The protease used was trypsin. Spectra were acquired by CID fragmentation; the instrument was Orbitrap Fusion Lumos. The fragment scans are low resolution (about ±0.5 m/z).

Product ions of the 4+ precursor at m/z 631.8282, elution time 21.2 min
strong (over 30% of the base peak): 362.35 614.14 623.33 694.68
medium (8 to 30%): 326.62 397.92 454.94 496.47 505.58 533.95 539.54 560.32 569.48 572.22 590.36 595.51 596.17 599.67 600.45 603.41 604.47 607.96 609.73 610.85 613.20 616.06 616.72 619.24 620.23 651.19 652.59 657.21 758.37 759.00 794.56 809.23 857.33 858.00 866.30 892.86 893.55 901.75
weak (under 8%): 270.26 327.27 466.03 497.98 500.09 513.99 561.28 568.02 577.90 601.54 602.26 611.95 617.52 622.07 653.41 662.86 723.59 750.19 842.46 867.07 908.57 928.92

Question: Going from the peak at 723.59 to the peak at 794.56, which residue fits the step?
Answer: Gap: 70.97 | Match: alanine (A) | Residue mass: 71.04

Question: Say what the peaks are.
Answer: 651.19 is y11++, 694.68 is y12++, 758.37 is y13++, 809.23 is y14++, 866.30 is y15++, 901.75 is y16++, 270.26 is b3++, 652.59 is b4+, 723.59 is b5+, 362.35 is b5++, 794.56 is b6+, 397.92 is b6++, 908.57 is b7+, 454.94 is b7++, 505.58 is b8++, 569.48 is b9++, 613.20 is b10++

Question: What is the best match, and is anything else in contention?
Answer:
* (tmt)-HTALAANTQSQQNMHTTTLAR, 99%

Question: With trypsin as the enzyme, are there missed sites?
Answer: No missed sites.

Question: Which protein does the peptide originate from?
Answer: WD repeat-containing protein 7 (WDR7, Q9Y4E6), residues 1281 to 1301.

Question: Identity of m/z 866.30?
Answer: m/z 866.30 is identified as y15++, representing the last 15 residues (NTQSQQNMHTTTLAR), charge 2+.

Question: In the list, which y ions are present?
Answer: y11, y12, y13, y14, y15 and y16.